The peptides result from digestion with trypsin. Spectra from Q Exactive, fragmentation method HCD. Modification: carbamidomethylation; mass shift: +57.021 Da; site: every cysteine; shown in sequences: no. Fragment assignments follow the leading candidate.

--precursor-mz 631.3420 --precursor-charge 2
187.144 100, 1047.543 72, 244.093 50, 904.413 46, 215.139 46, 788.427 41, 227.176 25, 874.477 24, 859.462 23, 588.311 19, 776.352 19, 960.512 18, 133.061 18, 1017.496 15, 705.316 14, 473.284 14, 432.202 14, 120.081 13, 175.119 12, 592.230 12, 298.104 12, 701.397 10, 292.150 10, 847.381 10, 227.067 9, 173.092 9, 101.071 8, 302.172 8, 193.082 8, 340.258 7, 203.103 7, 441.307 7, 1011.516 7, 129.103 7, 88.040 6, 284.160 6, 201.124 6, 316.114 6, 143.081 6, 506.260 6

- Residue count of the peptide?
  12 residues.

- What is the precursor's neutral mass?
  1260.669 Da, found by subtracting 1.00728 from the m/z and multiplying the difference by 2.

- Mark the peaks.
  175.12 y1, 473.28 y4, 588.31 y5, 701.40 y6, 788.43 y7, 859.46 y8, 960.51 y9, 1047.54 y10, 215.14 b2, 302.17 b3, 284.16 b3-H2O, 187.14 a2, 173.09 int TA, 201.12 int LS, 244.09 int DQ, 88.04 immonium D, 101.07 immonium Q

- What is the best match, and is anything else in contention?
  TLSTASIDQVAR (confidence 99%)

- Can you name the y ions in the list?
  y1, y4, y5, y6, y7, y8, y9 and y10.